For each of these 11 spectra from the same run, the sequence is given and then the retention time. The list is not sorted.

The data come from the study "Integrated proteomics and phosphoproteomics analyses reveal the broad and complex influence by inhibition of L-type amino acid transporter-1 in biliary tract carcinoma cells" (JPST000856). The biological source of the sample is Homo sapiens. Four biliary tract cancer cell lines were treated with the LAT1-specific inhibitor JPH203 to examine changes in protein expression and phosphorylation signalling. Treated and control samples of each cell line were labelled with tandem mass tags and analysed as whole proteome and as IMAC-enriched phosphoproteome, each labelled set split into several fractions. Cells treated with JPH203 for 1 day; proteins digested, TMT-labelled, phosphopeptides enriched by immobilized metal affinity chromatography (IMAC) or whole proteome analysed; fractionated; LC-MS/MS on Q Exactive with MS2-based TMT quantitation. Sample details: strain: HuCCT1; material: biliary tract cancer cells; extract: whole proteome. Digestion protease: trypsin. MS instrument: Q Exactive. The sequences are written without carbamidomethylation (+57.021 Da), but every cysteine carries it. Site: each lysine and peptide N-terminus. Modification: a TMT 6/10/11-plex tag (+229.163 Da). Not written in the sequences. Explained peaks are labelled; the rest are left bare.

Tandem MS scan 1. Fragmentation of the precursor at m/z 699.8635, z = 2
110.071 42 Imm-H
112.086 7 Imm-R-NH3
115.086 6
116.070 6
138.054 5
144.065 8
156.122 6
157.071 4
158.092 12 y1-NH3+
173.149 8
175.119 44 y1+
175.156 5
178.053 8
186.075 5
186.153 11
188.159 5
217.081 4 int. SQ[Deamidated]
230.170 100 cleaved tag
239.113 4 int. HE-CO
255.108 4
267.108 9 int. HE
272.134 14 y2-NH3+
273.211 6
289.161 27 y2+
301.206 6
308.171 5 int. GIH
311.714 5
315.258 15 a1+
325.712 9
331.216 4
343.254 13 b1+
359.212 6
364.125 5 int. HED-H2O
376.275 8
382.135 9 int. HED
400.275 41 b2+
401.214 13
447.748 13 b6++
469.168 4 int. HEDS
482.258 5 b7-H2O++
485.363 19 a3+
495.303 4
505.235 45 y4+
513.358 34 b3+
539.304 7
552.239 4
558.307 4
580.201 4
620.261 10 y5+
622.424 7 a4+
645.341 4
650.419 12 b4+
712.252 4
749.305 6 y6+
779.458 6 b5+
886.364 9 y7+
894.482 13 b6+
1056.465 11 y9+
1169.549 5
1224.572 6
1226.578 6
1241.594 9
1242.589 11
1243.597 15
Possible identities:
- LGIHEDSQ[Deamidated]NR, probability 98%
Retention time: 51.8 min

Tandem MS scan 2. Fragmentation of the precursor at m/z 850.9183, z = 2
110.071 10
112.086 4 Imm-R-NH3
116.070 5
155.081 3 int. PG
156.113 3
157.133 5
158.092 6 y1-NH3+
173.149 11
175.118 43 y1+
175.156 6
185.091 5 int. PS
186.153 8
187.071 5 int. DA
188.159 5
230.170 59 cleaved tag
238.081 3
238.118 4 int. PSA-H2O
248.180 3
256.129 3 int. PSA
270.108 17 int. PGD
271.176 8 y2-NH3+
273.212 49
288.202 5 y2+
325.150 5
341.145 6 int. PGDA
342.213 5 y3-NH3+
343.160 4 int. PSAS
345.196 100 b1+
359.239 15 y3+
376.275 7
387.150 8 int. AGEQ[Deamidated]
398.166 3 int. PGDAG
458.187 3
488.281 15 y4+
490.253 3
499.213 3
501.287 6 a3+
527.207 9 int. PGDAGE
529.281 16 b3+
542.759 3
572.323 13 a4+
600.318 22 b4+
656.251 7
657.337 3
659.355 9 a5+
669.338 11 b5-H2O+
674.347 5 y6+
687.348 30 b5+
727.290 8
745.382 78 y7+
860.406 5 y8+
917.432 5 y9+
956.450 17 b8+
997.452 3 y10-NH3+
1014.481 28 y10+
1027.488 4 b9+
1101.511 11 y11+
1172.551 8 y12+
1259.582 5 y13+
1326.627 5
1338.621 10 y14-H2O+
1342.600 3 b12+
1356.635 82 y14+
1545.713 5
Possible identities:
- DPSASPGDAGEQ[Deamidated]AIR, probability 99%
Retention time: 63.7 min

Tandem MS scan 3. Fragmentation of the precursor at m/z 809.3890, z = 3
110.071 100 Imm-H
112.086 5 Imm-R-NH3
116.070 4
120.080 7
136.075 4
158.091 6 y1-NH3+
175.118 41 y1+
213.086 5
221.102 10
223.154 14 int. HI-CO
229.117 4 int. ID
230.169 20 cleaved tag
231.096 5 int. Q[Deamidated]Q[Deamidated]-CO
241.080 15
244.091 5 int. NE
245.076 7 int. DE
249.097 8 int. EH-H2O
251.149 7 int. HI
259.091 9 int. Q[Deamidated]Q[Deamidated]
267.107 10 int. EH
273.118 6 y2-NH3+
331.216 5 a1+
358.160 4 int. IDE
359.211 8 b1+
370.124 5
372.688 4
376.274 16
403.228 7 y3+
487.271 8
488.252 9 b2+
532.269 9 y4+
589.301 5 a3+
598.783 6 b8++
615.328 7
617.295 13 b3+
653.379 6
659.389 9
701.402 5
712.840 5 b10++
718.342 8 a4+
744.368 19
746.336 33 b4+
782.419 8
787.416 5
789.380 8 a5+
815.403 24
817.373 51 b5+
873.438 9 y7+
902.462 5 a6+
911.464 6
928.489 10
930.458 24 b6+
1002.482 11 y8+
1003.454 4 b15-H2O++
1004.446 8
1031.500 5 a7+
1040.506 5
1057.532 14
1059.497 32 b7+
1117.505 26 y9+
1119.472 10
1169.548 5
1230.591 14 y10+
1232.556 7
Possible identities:
- EQ[Deamidated]Q[Deamidated]EAIEHIDEVQNEIDR, probability 99%
Retention time: 111.7 min

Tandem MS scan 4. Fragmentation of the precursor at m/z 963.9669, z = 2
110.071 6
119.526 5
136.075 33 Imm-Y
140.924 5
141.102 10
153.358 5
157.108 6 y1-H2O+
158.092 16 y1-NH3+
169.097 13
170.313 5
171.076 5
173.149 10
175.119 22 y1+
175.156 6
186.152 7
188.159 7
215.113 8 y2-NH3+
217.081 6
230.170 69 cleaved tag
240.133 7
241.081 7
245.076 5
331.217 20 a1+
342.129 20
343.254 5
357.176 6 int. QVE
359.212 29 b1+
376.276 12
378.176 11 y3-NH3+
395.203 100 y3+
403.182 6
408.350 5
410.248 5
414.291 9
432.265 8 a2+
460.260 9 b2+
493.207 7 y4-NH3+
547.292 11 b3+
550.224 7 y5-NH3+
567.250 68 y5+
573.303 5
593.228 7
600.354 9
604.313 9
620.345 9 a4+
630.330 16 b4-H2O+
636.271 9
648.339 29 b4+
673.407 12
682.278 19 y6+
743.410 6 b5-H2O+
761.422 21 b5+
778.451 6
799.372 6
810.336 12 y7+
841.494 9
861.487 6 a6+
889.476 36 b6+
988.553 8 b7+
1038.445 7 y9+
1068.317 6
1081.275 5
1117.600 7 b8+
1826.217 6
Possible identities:
- ETSTLQVEQN[Deamidated]GDYGR, probability 99%
Retention time: 71.4 min

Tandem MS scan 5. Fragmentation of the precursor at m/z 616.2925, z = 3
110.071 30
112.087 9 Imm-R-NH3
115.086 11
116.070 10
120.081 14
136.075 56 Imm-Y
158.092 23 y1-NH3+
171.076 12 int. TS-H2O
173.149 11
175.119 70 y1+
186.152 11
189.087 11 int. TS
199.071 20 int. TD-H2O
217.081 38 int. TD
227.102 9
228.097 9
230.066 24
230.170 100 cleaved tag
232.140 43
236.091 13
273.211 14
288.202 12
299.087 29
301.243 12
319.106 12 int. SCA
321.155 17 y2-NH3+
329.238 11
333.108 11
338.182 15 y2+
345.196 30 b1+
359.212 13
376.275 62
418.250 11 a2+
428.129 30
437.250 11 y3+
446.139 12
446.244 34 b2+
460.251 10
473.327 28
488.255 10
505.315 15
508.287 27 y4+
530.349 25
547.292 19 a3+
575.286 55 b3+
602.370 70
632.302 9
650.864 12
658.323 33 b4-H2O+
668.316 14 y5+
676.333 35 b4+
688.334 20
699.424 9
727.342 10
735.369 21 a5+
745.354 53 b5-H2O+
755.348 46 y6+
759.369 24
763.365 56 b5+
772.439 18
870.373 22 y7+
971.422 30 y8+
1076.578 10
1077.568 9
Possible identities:
- DTQ[Deamidated]TSITDSCAVYR, probability 99%
Retention time: 76.3 min

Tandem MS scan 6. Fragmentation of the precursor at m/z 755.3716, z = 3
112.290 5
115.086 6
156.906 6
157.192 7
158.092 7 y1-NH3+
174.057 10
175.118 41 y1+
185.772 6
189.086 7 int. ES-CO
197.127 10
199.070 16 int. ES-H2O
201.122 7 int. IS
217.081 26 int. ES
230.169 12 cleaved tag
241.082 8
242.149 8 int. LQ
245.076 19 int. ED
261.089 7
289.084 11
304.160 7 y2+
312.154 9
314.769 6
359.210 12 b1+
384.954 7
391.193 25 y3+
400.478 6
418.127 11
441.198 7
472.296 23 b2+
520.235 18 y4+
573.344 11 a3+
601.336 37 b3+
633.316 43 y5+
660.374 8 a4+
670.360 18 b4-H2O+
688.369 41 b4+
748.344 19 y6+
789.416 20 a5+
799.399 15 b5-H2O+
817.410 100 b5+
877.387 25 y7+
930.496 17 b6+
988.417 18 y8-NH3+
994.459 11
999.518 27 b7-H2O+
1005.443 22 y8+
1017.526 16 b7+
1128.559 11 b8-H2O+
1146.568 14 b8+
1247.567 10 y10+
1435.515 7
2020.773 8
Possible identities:
- ELESQ[Deamidated]ISELQEDLESER, probability 99%
Retention time: 141.1 min

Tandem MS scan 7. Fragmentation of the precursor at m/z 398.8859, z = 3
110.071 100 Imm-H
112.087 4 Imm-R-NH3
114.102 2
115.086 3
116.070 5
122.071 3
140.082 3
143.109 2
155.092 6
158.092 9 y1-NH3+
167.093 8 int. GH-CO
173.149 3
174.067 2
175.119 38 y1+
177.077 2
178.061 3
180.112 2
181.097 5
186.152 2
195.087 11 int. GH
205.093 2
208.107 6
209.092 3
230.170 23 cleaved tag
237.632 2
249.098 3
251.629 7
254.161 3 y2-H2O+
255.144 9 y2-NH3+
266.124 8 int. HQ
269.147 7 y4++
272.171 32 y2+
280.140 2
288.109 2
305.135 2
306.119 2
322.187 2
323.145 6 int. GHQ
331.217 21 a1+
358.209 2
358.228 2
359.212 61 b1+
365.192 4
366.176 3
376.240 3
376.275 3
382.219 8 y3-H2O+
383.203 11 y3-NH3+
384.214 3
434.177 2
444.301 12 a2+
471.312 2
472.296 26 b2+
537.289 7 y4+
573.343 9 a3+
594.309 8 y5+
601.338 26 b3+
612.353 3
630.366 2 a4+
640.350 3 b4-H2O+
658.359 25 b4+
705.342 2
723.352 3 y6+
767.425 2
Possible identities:
- EIQ[Deamidated]GHQPR, probability 99%
Retention time: 38.2 min

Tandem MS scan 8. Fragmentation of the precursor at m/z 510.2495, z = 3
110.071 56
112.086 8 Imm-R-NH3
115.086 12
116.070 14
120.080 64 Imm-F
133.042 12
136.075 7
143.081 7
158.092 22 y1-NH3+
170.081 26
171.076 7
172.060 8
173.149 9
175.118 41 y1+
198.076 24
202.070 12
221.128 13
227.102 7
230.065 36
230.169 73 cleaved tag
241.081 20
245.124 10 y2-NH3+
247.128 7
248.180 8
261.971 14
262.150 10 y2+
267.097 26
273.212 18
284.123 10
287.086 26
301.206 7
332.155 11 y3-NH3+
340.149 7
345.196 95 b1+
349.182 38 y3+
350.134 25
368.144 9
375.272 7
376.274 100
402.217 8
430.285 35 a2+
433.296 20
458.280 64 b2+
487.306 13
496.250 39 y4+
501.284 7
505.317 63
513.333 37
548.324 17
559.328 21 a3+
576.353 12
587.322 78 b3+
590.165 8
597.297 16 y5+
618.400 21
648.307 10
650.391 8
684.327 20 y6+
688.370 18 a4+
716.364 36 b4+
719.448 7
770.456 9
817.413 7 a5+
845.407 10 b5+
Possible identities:
- DIQ[Deamidated]EESTFSSR, probability 99%
Retention time: 73.5 min

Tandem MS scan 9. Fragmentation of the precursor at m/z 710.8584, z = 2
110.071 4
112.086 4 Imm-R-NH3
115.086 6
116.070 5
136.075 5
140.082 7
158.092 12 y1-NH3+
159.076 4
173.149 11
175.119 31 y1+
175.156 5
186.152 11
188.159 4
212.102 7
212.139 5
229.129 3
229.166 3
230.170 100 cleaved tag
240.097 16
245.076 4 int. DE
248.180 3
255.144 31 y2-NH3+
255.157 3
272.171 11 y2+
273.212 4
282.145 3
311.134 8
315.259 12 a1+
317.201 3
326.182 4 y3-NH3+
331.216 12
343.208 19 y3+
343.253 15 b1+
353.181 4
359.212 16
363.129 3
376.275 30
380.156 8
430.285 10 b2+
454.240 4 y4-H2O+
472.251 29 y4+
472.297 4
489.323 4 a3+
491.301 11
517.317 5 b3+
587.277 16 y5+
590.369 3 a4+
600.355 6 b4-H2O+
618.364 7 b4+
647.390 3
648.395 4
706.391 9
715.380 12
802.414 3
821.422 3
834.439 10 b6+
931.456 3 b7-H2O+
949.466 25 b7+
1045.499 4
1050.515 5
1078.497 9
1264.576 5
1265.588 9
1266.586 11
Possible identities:
- LSSTTDDEAPR, probability 99%
Retention time: 56.1 min

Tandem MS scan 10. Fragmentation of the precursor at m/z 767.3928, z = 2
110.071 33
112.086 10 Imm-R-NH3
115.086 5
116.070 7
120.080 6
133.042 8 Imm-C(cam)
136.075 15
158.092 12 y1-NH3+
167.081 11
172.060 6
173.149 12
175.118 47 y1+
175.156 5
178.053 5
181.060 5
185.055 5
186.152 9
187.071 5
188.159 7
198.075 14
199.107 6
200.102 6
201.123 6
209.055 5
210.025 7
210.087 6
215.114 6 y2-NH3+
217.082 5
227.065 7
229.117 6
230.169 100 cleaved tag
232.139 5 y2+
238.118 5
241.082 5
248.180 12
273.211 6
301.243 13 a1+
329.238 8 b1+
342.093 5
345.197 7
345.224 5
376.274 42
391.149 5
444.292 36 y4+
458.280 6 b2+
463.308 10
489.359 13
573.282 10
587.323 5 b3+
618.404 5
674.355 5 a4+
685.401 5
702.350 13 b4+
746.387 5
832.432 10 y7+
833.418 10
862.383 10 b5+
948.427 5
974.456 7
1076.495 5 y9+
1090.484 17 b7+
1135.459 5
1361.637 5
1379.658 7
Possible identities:
- VQ[Deamidated]EN[Deamidated]CIDLVGR, probability 99%
Retention time: 92.1 min

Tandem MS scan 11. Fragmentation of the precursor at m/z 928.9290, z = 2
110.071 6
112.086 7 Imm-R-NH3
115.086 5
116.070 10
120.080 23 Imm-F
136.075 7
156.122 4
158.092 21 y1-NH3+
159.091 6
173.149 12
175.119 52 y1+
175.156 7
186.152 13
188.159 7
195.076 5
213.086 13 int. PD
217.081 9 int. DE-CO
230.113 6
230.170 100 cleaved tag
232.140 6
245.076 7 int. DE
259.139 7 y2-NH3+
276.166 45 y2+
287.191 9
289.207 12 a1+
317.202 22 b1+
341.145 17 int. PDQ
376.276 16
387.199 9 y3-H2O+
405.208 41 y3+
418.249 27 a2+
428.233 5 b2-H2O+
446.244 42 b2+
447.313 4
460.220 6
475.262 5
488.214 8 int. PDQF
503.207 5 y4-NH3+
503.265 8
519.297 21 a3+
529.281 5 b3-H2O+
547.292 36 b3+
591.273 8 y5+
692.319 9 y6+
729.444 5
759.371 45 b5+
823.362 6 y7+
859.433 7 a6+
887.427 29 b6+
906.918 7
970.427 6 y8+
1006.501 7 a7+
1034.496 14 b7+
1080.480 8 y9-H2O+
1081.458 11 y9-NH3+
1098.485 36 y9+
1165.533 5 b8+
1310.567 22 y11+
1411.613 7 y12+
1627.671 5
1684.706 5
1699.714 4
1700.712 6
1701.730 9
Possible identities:
- SETPDQFMTADETR, probability 99%
Retention time: 84.0 min